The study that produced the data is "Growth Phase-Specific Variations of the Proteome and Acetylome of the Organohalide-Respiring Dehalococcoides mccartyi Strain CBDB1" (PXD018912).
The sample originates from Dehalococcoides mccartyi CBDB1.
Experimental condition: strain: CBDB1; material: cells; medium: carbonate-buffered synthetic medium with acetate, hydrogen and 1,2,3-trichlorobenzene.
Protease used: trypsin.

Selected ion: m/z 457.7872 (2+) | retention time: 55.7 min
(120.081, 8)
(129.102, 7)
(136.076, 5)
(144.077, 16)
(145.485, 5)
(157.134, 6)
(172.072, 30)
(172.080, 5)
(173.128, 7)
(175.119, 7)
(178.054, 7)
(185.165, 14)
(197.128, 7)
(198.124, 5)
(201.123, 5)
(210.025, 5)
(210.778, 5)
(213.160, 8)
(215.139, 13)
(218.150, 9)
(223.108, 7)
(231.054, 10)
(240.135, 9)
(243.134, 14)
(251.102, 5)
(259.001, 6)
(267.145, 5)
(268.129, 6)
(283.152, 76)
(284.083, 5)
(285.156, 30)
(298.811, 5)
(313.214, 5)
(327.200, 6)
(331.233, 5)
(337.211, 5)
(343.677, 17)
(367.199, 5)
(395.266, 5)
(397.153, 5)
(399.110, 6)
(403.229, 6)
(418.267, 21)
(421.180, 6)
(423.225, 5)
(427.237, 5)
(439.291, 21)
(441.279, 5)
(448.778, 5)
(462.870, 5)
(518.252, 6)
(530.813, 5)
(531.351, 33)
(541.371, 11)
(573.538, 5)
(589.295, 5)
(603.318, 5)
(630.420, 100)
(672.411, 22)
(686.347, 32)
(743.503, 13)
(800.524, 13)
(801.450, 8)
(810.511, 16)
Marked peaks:
129.102  y1-H2O
144.077  a2
172.072  b2
201.123  y2-NH3
218.150  y2
267.145  b3-H2O
268.129  b3-NH3
285.156  b3
331.233  y3
367.199  b4-NH3
418.267  y4
448.778  p-H2O++
531.351  y5
630.420  y6
743.503  y7
800.524  y8
ID: NGIVLSLAK
Match probability: 99%
Close rivals: nothing close
PTMs: none | Chemical formula: C41H75N11O12 | Error: +0.2 ppm | Organism: Dehalococcoides mccartyi | Residues whose order the peaks leave open: A8-K9